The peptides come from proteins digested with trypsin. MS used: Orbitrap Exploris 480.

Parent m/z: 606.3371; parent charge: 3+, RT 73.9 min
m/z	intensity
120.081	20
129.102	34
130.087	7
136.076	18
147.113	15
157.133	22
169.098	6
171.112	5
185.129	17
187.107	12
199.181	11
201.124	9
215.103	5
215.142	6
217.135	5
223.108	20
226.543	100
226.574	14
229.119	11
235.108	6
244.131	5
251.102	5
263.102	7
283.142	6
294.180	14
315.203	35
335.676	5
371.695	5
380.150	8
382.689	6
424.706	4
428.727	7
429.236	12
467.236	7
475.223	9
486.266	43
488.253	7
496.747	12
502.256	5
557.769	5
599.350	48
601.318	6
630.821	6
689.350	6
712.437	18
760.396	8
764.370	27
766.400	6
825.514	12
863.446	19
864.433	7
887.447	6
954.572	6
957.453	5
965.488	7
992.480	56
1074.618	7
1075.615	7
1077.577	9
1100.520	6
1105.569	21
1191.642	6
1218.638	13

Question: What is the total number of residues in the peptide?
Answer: Residue count: 16.

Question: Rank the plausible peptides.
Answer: YFRPAEVELLLGNPAK (prob. 0.99)

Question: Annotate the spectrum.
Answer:
mz,ion
120.08,immonium F
129.10,y(1)-H2O
130.09,y(1)-NH3
136.08,immonium Y
147.11,y(1)
169.10,int. PA
171.11,int. LG
201.12,y(2)-NH3
229.12,int. EV
283.14,a(2)
315.20,y(3)
382.69,b(6) 2+
467.24,b(3)
486.27,y(5)
496.75,b(8) 2+
599.35,y(6)
601.32,b(10)-NH3 2+
712.44,y(7)
764.37,b(6)
825.51,y(8)
863.45,b(7)
954.57,y(9)
992.48,b(8)
1077.58,a(9)
1105.57,b(9)
1218.64,b(10)

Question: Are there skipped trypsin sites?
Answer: Missed sites: 0.

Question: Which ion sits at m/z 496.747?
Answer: m/z 496.747 represents b(8) 2+, namely the first 8 residues (YFRPAEVE), charge 2+.